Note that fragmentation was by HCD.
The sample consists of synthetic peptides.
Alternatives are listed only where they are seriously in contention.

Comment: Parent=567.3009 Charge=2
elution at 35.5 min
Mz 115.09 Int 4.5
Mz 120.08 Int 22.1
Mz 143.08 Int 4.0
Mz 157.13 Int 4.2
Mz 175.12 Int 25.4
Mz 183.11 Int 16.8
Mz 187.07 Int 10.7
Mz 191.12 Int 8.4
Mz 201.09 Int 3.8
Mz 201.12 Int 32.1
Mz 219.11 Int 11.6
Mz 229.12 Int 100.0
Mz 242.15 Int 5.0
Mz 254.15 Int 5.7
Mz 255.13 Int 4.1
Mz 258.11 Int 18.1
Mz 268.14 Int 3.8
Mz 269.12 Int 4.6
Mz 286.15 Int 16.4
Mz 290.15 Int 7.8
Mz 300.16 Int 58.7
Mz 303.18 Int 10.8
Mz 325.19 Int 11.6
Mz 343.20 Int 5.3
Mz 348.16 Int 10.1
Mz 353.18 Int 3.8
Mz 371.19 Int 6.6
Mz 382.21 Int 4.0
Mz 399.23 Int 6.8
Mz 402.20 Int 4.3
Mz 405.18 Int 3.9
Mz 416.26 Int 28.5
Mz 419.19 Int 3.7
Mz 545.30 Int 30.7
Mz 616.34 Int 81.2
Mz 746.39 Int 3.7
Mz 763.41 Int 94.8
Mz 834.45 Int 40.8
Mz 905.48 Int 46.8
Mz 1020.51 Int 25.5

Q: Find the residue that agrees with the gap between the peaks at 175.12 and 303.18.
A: The interval measures 128.06 and matches glutamine (Q), residue mass 128.06.

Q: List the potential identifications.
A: LDAAFAEIQR
ID confidence: confident

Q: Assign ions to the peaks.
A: b2 (229.12), y6 (763.41), y5 (616.34), b3 (300.16), y8 (905.48), y7 (834.45), a2 (201.12), y4 (545.30), y3 (416.26), y9 (1020.51), y1 (175.12), imm F (120.08), int DAA (258.11), y2-NH3 (286.15), int AF (219.11), y2 (303.18), int DA (187.07), int FAE (348.16), int AF-CO (191.12), int AAF (290.15), y3-NH3 (399.23), b4 (371.19), a4 (343.20), int IQ (242.15), int AA-CO (115.09), int AA (143.08), y6++ (382.21), int DAAF (405.18), b4-H2O (353.18), y6-NH3 (746.39), int AFAE (419.19)